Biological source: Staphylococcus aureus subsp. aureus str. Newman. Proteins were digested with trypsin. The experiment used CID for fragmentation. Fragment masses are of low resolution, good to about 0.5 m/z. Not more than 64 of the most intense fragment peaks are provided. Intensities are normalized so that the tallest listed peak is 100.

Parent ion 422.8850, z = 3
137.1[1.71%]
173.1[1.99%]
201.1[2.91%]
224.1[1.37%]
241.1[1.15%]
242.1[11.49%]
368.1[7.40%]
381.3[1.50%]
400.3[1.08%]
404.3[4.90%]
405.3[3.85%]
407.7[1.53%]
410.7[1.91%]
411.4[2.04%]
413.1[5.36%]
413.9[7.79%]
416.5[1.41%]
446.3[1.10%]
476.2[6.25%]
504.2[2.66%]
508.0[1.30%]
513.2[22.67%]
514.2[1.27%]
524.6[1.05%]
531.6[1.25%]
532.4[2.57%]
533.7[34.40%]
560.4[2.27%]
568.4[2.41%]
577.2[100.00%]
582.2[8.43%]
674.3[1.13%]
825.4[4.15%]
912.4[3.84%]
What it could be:
#1 ISDSEIK(+8.01)EDSK(+8.01) (almost certain)
Elemental formula: C39[13C]12H87N9[15N]4O23 | Intensity explained: 74% | Taxon: Staphylococcus aureus | Measured neutral mass: 1265.633 Da | Order not shown by the fragments: S4-E5, I6-D9, S10-K11
What each peak is:
137.1[1.71%] <?>
173.1[1.99%] <?>
201.1[2.91%] <b2>
224.1[1.37%] <?>
241.1[1.15%] <?>
242.1[11.49%] <y2>
368.1[7.40%] <y6(2+)>
381.3[1.50%] <?>
400.3[1.08%] <?>
404.3[4.90%] <?>
405.3[3.85%] <?>
407.7[1.53%] <?>
410.7[1.91%] <?>
411.4[2.04%] <?>
413.1[5.36%] <?>
413.9[7.79%] <?>
416.5[1.41%] <?>
446.3[1.10%] <?>
476.2[6.25%] <y8(2+)>
504.2[2.66%] <?>
508.0[1.30%] <?>
513.2[22.67%] <b9(2+)>
514.2[1.27%] <?>
524.6[1.05%] <?>
531.6[1.25%] <?>
532.4[2.57%] <b5>
533.7[34.40%] <y9(2+)>
560.4[2.27%] <?>
568.4[2.41%] <y10-H2O(2+)>
577.2[100.00%] <y10(2+)>
582.2[8.43%] <?>
674.3[1.13%] <?>
825.4[4.15%] <?>
912.4[3.84%] <?>